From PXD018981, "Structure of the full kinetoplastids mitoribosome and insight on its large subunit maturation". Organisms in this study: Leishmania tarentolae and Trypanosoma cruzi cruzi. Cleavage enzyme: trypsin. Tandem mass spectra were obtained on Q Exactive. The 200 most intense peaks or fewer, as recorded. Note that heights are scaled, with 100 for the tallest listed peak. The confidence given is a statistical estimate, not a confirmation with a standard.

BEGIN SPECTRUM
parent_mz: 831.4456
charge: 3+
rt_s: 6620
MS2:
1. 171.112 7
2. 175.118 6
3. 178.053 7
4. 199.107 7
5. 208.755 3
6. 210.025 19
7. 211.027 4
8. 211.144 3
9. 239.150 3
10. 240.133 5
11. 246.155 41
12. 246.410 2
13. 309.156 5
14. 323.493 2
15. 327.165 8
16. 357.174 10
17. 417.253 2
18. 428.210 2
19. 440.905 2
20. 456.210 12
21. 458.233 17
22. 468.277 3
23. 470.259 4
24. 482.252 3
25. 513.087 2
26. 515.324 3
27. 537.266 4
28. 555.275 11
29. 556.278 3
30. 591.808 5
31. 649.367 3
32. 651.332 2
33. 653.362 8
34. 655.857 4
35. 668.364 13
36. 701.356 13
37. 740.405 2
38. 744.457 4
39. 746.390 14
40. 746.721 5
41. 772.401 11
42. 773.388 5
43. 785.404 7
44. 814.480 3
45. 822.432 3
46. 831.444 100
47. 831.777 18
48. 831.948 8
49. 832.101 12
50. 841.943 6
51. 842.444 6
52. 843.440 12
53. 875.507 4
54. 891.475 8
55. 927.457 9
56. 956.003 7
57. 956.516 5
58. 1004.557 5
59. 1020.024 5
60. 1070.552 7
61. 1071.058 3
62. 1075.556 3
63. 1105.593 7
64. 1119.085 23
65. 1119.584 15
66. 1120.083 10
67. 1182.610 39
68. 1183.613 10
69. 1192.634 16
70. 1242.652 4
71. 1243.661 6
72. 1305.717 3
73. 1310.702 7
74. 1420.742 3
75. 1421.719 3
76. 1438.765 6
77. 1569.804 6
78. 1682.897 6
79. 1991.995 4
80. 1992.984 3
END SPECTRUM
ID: AAIPTQEVLMQKPELAAGSVPN[+0.9840]AR (confidence 0.99)
Mods: deamidation on N22
Chemical formula: C108H182N30O35S
Precursor error: +1.8 ppm
Peak annotations: [(175.118, "y1"), (246.155, "y2"), (458.233, "y4"), (701.356, "y7"), (772.401, "y8"), (843.440, "y9"), (591.808, "y12++"), (1438.765, "y14"), (1569.804, "y15"), (785.404, "y15++"), (1682.897, "y16"), (841.943, "y16++"), (891.475, "y17++"), (956.003, "y18++"), (1020.024, "y19++"), (1070.552, "y20++"), (1119.085, "y21++"), (746.390, "y21+++"), (1182.610, "b11"), (1310.702, "b12"), (655.857, "b12++"), (1420.742, "y14-H2O"), (1421.719, "y14-NH3"), (831.444, "parent+++"), (171.112, "internal PT-CO"), (199.107, "internal PT"), (211.144, "internal IP"), (309.156, "internal PTQ-H2O"), (327.165, "internal PTQ"), (357.174, "internal QEV"), (456.210, "internal PTQE"), (468.277, "internal KPEL"), (470.259, "internal QEVL"), (555.275, "internal PTQEV"), (668.364, "internal PTQEVL"), (556.278, "internal PTQEV iso1"), (746.721, "y21+++ iso1"), (831.777, "parent+++ iso1"), (842.444, "y16++ iso1"), (1071.058, "y20++ iso1"), (1119.584, "y21++ iso1"), (1120.083, "y21++ iso2"), (1183.613, "b11 iso1")]